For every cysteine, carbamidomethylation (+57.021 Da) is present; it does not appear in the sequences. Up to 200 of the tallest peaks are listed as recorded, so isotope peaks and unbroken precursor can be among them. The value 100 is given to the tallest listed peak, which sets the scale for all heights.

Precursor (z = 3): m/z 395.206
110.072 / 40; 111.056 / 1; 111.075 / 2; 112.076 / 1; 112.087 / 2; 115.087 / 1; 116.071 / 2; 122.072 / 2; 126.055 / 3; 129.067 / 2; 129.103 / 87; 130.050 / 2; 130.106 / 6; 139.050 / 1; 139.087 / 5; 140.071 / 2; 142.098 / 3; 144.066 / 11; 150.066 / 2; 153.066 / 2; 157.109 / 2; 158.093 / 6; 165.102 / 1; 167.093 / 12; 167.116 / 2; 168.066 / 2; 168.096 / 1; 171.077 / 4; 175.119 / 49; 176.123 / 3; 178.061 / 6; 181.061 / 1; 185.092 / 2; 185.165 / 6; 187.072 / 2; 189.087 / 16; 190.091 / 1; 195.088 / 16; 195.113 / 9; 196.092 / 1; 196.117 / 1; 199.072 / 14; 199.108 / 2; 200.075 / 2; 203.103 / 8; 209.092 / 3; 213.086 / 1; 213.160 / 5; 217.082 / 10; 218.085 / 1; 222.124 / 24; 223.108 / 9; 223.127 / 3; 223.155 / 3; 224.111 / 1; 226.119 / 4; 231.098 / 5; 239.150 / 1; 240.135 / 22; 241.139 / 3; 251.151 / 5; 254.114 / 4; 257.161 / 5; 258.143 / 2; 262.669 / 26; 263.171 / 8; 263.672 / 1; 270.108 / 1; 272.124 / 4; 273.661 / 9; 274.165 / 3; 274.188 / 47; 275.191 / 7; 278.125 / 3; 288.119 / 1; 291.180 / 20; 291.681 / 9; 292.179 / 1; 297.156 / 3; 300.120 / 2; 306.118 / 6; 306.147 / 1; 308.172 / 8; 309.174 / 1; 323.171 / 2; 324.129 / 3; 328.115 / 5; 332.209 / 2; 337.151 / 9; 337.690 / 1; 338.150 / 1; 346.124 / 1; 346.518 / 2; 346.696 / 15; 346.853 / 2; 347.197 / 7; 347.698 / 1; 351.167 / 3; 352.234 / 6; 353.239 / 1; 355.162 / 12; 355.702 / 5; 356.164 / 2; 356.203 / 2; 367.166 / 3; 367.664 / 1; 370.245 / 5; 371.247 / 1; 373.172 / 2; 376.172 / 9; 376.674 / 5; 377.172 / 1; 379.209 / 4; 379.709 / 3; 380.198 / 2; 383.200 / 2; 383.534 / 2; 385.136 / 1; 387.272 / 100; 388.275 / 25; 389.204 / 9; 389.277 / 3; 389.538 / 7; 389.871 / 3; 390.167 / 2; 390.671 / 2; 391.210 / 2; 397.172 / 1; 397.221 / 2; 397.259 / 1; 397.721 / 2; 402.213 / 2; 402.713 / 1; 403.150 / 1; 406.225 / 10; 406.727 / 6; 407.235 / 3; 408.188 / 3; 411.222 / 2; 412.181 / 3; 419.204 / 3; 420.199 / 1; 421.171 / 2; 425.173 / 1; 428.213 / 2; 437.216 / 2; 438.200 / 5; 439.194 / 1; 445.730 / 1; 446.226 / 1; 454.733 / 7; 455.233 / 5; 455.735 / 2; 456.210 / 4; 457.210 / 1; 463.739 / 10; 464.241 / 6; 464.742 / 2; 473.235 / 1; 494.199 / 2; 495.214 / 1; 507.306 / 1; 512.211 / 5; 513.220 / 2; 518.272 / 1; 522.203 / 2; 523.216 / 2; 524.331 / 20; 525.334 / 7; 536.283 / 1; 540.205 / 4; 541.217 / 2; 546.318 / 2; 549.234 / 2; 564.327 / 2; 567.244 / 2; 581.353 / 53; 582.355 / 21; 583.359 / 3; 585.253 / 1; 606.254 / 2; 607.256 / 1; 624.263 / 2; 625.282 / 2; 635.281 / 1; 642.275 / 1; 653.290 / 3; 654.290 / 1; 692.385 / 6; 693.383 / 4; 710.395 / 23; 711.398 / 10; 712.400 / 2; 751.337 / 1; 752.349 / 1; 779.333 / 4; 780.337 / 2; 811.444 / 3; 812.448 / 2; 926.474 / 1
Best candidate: EKDTEGHLVR (99%)
PTMs: none
Elemental formula: C49H82N16O18
Monoisotopic mass: 1182.5993 Da
Cleavages seen: 8 of 9
From protein: Na(+)/H(+) exchange regulatory cofactor NHE-RF3 (PDZK1, Q5T2W1)
Position in protein: 27-36
Explained peaks: 175.119 -> y1 | 274.188 -> y2 | 387.272 -> y3 | 524.331 -> y4 | 262.669 -> y4^2+ | 581.353 -> y5 | 291.180 -> y5^2+ | 710.395 -> y6 | 355.702 -> y6^2+ | 811.444 -> y7 | 406.225 -> y7^2+ | 926.474 -> y8 | 463.739 -> y8^2+ | 258.143 -> b2 | 373.172 -> b3 | 157.109 -> y1-H2O | 158.093 -> y1-NH3 | 257.161 -> y2-NH3 | 370.245 -> y3-NH3 | 507.306 -> y4-NH3 | 564.327 -> y5-NH3 | 692.385 -> y6-H2O | 346.696 -> y6-H2O^2+ | 397.221 -> y7-H2O^2+ | 454.733 -> y8-H2O^2+ | 240.135 -> b2-H2O | 355.162 -> b3-H2O | 456.210 -> b4-H2O | 585.253 -> b5-H2O | 642.275 -> b6-H2O | 779.333 -> b7-H2O | 390.167 -> b7-H2O^2+ | 389.204 -> p-H2O^3+ | 167.093 -> int. GH-CO | 185.165 -> int. LV-CO | 187.072 -> int. EG | 189.087 -> int. DT-CO | 195.088 -> int. GH | 199.072 -> int. DT-H2O | 203.103 -> int. TE-CO | 213.086 -> int. TE-H2O | 213.160 -> int. LV | 217.082 -> int. DT | 223.155 -> int. HL-CO | 231.098 -> int. TE | 251.151 -> int. HL | 270.108 -> int. TEG-H2O | 288.119 -> int. TEG | 306.118 -> int. EGH-H2O | 308.172 -> int. GHL | 324.129 -> int. EGH | 328.115 -> int. DTE-H2O | 346.124 -> int. DTE | 403.150 -> int. DTEG | 437.216 -> int. EGHL | 110.072 -> immonium H | 112.087 -> immonium R-NH3 | 111.075 -> immonium H isotope | 168.096 -> int. GH-CO isotope | 176.123 -> y1 isotope | 190.091 -> int. DT-CO isotope | 196.092 -> int. GH isotope | 200.075 -> int. DT-H2O isotope | 218.085 -> int. DT isotope | 241.139 -> b2-H2O isotope | 263.171 -> y4^2+ isotope | 263.672 -> y4^2+ 2nd isotope | 275.191 -> y2 isotope | 291.681 -> y5^2+ isotope | 309.174 -> int. GHL isotope | 347.197 -> y6-H2O^2+ isotope | 347.698 -> y6-H2O^2+ 2nd isotope | 356.164 -> b3-H2O isotope | 356.203 -> y6^2+ isotope | 371.247 -> y3-NH3 isotope | 388.275 -> y3 isotope | 389.277 -> y3 2nd isotope | 389.538 -> p-H2O^3+ isotope | 389.871 -> p-H2O^3+ 2nd isotope | 390.671 -> b7-H2O^2+ isotope | 397.721 -> y7-H2O^2+ isotope | 406.727 -> y7^2+ isotope | 455.233 -> y8-H2O^2+ isotope | 455.735 -> y8-H2O^2+ 2nd isotope | 457.210 -> b4-H2O isotope | 464.241 -> y8^2+ isotope | 464.742 -> y8^2+ 2nd isotope | 525.334 -> y4 isotope | 582.355 -> y5 isotope | 583.359 -> y5 2nd isotope | 693.383 -> y6-H2O isotope | 711.398 -> y6 isotope | 712.400 -> y6 2nd isotope | 780.337 -> b7-H2O isotope | 812.448 -> y7 isotope

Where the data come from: Source organism: Homo sapiens. The spectra were recorded with HCD fragmentation.